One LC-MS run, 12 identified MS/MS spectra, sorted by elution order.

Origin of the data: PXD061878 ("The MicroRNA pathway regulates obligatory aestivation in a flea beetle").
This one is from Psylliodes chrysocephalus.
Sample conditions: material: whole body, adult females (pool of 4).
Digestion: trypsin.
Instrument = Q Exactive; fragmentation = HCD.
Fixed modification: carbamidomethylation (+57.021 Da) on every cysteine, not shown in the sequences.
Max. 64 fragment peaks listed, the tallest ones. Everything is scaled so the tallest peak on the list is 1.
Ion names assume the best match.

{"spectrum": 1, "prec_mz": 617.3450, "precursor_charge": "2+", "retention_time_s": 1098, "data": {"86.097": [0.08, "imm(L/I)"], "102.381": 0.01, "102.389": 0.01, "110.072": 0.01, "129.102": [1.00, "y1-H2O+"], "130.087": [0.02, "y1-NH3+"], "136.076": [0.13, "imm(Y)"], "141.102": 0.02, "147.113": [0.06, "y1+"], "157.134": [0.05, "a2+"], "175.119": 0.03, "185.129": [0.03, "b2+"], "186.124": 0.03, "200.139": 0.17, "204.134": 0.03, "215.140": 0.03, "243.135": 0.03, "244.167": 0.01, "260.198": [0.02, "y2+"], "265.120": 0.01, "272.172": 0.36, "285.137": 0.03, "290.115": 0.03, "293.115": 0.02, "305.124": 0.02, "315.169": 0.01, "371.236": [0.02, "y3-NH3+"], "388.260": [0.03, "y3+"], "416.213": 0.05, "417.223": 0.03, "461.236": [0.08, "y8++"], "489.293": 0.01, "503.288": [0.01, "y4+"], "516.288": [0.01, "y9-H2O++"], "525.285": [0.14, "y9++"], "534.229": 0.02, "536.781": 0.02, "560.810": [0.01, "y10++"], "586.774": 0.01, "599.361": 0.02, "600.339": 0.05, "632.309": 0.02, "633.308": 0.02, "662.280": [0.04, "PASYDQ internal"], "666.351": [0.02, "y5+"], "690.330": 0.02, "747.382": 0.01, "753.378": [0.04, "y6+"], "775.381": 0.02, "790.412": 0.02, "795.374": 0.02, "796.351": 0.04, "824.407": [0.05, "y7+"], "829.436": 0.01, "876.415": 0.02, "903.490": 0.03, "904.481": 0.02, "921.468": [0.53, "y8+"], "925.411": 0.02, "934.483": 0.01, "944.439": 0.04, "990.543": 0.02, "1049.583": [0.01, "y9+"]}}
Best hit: LAKPASYDQIK
Match confidence: 0.99
Also possible: -
Formula: C56H92N14O17
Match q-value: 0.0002
Protein's organism: Psylliodes chrysocephalus

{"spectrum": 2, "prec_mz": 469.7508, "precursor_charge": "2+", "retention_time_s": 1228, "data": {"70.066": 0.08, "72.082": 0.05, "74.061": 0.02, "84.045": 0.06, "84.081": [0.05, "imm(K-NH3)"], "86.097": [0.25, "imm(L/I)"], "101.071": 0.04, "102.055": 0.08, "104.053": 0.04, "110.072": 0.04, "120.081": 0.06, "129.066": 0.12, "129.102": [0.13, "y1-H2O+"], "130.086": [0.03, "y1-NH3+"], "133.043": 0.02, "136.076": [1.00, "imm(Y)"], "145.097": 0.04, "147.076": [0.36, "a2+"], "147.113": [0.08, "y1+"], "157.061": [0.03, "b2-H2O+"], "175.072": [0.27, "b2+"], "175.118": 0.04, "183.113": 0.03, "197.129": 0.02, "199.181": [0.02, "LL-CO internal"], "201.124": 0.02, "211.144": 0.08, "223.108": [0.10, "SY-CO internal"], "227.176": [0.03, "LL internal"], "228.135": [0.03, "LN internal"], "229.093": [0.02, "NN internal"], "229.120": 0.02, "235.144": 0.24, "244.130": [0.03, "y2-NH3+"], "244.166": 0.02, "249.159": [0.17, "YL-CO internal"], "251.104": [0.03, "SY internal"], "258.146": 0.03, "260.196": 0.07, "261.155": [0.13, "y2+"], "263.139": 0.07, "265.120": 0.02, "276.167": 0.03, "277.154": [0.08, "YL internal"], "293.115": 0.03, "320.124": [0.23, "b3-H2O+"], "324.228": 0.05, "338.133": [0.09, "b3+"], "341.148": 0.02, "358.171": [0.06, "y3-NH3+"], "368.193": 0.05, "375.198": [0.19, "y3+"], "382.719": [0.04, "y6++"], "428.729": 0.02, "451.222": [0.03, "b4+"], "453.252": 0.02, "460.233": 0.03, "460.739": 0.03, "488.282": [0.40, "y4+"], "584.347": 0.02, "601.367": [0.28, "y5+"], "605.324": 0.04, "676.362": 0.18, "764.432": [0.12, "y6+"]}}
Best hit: SSYLLNNK
Match confidence: 0.99
Also possible: -
Formula: C41H67N11O14
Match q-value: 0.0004
Protein's organism: Psylliodes chrysocephalus

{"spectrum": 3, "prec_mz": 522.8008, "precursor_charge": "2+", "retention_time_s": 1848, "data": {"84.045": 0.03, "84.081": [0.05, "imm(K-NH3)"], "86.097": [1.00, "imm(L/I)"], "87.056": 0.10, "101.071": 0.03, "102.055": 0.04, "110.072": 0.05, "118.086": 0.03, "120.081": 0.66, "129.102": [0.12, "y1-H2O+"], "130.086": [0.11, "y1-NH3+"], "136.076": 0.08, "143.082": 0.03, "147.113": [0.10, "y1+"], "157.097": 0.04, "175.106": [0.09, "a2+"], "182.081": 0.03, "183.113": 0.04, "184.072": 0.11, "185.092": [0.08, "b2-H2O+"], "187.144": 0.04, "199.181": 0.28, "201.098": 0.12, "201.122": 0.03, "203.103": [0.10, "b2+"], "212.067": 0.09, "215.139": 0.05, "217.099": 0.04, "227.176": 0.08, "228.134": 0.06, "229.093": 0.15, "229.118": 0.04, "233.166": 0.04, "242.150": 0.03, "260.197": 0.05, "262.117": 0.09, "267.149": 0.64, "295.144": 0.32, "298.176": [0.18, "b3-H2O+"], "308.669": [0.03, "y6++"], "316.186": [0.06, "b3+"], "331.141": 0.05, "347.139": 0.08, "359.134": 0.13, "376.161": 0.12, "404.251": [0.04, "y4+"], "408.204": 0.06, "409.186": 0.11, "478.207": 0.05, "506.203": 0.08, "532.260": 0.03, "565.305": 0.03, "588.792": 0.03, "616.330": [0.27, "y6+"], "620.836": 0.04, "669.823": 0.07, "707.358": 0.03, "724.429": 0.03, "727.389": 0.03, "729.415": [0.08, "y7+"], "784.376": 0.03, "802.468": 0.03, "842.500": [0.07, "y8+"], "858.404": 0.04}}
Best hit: TTLLPDGTVK
Match confidence: 0.98
Also possible: -
Formula: C46H81N11O16
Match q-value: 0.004
Protein's organism: Psylliodes chrysocephalus

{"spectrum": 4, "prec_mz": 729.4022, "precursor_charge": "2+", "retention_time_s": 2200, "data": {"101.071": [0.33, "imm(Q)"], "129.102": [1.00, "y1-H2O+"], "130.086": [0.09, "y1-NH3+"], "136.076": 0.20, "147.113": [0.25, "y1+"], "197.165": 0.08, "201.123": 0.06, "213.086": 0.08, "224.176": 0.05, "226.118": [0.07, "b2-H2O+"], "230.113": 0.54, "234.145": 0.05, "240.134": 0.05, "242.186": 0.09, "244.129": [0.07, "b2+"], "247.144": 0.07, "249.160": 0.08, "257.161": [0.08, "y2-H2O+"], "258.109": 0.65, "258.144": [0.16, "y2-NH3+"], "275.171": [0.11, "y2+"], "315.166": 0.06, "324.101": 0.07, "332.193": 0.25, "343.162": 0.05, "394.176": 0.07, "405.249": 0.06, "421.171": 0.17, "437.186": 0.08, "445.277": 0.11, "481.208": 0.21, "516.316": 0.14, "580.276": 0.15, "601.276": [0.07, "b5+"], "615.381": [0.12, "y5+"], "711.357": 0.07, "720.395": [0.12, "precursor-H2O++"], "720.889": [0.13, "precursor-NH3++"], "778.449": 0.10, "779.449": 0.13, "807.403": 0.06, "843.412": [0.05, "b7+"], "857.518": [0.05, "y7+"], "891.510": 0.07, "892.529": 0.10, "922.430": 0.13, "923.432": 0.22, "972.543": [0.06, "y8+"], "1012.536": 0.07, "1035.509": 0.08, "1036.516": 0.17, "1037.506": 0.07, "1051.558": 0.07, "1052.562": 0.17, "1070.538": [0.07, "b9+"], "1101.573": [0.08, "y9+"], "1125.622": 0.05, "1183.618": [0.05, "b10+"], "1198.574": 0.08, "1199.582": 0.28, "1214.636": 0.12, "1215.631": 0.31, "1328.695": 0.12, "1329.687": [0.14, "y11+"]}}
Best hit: KDIEDLELNLQK
Match confidence: 0.90
Also possible: -
Formula: C63H108N16O23
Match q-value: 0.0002
Protein's organism: Psylliodes chrysocephalus

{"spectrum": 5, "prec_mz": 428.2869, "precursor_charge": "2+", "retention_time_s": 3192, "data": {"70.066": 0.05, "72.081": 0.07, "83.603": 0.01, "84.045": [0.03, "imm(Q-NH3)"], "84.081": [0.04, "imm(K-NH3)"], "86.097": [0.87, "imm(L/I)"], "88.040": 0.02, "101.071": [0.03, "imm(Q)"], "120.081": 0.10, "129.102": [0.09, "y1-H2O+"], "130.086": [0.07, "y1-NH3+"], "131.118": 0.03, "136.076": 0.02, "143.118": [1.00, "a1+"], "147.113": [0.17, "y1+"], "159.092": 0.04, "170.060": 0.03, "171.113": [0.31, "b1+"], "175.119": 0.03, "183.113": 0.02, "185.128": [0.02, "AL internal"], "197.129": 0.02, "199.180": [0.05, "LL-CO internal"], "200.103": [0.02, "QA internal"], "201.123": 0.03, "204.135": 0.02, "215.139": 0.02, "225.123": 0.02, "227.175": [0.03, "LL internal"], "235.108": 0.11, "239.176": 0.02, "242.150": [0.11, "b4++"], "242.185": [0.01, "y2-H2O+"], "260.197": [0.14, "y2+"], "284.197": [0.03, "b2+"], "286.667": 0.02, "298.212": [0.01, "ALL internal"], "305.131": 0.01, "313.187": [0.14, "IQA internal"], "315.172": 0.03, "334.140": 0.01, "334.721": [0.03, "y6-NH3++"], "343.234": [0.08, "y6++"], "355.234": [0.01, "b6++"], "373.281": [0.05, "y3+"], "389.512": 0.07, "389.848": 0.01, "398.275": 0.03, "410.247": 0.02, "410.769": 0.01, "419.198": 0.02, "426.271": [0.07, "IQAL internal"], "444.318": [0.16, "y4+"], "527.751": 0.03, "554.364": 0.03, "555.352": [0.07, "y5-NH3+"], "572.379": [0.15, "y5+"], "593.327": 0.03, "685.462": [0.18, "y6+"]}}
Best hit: [+42.0106]-KIQALLK
Match confidence: 0.98
Also possible: -
Formula: C40H74N10O10
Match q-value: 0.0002
Protein's organism: Psylliodes chrysocephalus

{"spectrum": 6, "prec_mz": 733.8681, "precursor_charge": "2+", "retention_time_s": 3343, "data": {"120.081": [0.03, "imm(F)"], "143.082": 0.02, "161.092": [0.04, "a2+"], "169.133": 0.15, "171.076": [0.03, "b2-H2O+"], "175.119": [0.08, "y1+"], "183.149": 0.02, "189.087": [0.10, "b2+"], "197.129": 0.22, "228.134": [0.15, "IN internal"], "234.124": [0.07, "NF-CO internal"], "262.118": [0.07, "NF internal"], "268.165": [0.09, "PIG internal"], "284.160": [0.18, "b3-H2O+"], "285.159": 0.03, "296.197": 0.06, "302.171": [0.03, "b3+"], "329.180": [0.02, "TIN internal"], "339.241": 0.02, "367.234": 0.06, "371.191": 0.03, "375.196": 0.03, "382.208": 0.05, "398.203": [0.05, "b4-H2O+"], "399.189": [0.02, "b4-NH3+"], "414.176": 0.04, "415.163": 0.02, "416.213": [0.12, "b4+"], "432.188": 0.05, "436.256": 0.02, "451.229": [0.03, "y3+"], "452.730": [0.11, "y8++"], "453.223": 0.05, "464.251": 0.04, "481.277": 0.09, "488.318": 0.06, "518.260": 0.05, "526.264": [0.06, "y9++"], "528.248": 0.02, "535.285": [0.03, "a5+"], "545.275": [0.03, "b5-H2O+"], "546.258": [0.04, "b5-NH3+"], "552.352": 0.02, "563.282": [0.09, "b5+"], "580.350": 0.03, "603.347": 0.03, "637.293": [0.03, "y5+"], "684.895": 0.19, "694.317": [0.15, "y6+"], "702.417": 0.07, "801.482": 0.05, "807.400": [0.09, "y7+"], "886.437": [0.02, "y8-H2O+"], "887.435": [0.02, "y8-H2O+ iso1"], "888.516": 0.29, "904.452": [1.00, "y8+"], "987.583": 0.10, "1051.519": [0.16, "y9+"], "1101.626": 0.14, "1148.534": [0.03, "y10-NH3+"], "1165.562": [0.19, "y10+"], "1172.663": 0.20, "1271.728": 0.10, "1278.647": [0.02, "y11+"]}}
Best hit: STINFPIGGEFER
Match confidence: 0.99
Also possible: -
Formula: C66H99N17O21
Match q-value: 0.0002
Protein's organism: Psylliodes chrysocephalus

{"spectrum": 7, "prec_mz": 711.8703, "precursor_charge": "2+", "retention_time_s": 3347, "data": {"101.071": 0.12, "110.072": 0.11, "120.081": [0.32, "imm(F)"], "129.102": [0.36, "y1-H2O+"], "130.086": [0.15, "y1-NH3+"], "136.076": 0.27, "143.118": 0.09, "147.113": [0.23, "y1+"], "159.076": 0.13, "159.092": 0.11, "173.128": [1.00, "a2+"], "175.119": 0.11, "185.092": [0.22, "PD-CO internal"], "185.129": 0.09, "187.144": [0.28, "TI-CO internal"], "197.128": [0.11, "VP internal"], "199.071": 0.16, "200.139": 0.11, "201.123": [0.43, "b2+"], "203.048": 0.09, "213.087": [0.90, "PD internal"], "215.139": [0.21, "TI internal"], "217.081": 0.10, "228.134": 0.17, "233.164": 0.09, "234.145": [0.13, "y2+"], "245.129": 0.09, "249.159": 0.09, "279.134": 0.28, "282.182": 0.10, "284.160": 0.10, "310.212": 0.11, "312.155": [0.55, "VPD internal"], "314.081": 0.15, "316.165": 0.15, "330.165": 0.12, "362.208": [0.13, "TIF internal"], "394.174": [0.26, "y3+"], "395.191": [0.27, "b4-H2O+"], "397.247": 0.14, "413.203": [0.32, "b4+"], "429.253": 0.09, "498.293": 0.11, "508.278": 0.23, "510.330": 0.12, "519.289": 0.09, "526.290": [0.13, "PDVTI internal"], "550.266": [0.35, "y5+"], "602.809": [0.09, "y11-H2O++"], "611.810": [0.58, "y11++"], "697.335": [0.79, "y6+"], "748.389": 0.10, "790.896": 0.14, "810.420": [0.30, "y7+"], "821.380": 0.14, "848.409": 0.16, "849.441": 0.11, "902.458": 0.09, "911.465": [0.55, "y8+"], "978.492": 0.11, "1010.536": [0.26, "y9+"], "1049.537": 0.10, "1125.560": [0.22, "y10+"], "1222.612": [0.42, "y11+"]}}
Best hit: TVPDVTIFGVCSK
Match confidence: 0.99
Also possible: -
Formula: C63H103N15O20S
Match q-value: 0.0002
Protein's organism: Psylliodes chrysocephalus

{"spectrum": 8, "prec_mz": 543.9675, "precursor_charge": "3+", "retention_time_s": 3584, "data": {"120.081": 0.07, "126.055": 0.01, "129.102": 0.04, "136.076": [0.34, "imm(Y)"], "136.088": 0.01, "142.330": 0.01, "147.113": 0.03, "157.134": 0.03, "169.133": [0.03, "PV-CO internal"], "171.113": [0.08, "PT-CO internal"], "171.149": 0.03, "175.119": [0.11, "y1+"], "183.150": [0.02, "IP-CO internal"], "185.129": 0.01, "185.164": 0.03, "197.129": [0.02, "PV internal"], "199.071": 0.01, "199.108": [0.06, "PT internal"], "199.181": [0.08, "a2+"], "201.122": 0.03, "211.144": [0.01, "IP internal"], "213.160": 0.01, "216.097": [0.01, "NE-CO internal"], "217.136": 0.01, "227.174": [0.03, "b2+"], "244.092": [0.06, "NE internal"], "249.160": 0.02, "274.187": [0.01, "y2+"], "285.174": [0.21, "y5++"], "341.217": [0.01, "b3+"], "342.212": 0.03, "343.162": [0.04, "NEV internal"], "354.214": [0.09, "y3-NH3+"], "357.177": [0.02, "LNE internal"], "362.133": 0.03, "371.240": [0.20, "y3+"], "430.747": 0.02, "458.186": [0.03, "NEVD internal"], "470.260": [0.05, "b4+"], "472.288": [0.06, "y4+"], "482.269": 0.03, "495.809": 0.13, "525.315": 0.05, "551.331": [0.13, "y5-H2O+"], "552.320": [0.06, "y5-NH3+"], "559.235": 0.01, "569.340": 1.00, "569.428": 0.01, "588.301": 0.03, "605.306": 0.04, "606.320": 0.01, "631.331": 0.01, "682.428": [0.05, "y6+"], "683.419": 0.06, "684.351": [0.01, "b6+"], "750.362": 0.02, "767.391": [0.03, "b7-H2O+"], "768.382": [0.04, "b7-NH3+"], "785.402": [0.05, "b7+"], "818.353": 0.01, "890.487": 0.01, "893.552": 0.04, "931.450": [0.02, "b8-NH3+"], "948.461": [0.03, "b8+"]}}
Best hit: LLNEVDTYIPTPVR
Match confidence: 0.99
Also possible: -
Formula: C74H120N18O23
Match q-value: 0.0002
Protein's organism: Psylliodes chrysocephalus

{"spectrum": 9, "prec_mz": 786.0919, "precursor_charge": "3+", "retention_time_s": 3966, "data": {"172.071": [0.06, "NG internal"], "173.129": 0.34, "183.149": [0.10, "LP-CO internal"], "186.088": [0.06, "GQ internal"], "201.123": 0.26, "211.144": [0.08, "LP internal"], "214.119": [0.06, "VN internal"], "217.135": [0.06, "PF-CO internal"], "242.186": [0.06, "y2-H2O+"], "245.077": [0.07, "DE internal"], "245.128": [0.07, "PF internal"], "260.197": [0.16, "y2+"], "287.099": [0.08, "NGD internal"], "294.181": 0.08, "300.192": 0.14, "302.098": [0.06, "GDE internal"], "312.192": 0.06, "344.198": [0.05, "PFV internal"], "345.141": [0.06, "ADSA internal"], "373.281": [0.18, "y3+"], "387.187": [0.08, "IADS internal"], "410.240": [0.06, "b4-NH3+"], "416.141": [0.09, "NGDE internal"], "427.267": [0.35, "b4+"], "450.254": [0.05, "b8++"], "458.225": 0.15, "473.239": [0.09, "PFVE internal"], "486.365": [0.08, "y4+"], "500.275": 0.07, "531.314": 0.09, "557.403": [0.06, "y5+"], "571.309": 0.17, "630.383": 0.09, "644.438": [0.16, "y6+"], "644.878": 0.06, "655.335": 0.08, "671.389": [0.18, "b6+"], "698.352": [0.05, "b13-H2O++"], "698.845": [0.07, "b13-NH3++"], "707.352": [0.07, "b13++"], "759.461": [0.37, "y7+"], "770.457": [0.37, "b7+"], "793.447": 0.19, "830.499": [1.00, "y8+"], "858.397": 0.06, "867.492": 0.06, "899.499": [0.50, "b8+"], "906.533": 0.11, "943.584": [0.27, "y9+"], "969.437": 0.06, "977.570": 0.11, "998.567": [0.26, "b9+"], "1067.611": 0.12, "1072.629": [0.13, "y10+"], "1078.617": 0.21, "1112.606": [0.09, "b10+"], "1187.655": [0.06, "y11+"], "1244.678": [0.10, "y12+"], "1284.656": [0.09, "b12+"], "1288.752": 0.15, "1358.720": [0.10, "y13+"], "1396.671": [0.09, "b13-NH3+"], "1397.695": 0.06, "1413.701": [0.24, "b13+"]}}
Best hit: KGQLPFVEVNGDEIADSAIIIK
Match confidence: 0.90
Also possible: -
Formula: C106H174N26O34
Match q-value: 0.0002
Protein's organism: Psylliodes chrysocephalus

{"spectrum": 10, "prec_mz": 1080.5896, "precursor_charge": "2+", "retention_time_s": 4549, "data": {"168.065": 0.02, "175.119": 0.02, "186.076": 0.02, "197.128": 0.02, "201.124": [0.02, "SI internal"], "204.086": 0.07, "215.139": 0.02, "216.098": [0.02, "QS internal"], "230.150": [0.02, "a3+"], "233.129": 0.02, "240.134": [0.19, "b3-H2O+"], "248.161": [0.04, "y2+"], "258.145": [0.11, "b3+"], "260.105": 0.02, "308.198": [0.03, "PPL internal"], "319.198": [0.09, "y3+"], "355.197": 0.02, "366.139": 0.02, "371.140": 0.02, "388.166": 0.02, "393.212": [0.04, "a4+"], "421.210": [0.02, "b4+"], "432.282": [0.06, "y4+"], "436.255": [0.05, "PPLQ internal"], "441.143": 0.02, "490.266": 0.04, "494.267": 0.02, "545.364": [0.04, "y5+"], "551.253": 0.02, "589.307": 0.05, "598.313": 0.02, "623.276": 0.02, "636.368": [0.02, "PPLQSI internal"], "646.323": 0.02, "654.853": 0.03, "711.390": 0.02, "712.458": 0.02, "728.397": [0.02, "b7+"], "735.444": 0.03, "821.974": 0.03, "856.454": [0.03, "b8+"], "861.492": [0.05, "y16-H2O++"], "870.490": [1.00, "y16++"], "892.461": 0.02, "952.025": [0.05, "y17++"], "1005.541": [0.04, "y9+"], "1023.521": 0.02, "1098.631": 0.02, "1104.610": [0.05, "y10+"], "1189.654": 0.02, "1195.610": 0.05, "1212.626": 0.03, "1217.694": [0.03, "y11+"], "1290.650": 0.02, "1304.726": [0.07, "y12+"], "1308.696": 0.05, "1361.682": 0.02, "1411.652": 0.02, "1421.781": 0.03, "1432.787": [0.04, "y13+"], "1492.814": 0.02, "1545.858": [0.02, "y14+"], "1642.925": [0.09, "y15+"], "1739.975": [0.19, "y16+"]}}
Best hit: GSIYPPLQSIVNCSVIIATK
Match confidence: 0.99
Also possible: -
Formula: C97H162N24O29S
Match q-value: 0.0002
Protein's organism: Psylliodes chrysocephalus

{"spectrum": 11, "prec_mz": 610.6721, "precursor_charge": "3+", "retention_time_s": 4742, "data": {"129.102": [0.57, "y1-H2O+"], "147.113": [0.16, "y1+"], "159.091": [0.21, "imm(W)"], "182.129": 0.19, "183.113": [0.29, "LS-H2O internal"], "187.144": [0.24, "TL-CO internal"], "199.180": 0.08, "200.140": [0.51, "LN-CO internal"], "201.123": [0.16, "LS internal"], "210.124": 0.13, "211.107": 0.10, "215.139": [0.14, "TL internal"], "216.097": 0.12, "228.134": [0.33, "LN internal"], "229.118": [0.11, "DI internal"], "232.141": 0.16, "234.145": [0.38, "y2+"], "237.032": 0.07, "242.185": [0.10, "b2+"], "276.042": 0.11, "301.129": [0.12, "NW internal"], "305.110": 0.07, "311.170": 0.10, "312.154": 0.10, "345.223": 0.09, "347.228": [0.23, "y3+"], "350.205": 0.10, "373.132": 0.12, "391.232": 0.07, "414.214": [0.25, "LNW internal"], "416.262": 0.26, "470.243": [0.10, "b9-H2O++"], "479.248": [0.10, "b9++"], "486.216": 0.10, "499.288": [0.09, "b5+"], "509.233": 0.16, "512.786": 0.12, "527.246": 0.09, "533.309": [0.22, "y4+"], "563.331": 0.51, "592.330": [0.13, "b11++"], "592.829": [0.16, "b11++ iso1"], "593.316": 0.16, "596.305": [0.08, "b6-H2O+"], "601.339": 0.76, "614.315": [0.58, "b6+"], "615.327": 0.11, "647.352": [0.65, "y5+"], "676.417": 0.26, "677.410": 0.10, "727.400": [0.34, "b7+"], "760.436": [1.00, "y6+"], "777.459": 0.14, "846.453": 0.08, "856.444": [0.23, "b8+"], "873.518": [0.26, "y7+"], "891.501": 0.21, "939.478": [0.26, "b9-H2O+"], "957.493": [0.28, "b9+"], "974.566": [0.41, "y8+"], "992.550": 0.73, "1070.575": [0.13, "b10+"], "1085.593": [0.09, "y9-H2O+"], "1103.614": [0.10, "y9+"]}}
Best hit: LKGAEDIETLLNWLSK
Match confidence: 0.99
Also possible: -
Formula: C83H136N20O26
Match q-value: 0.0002
Protein's organism: Psylliodes chrysocephalus

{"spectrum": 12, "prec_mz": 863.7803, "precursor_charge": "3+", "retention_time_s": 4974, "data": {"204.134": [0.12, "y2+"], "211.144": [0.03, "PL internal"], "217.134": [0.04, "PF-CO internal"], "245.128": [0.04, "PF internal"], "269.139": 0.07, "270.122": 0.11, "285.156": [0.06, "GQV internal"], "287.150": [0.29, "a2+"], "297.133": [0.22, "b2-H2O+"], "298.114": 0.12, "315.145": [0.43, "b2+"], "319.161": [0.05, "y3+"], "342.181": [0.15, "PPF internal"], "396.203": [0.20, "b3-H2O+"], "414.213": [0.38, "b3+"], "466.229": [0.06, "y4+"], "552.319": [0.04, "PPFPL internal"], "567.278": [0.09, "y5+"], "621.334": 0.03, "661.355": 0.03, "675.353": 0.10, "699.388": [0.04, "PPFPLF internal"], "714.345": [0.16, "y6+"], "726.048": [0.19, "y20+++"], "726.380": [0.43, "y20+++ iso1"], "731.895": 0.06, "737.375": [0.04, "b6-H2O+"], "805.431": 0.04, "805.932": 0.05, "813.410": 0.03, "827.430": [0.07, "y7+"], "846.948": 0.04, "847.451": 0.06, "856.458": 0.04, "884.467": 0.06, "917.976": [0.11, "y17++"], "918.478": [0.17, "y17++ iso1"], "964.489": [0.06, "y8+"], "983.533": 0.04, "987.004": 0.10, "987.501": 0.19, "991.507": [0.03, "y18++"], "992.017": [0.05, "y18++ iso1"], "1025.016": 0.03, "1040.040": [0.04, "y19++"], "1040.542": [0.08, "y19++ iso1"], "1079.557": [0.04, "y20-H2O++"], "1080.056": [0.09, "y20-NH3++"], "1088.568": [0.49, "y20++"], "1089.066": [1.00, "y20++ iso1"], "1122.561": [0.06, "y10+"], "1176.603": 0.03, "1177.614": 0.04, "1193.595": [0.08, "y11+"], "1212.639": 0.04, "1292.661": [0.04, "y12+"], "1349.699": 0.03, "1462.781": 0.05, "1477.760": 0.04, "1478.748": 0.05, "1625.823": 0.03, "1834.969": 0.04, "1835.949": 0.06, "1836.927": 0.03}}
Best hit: QWVPPFPLFGQVASAHIFTFDGK
Match confidence: 0.99
Also possible: -
Formula: C127H177N29O30
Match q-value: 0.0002
Protein's organism: Psylliodes chrysocephalus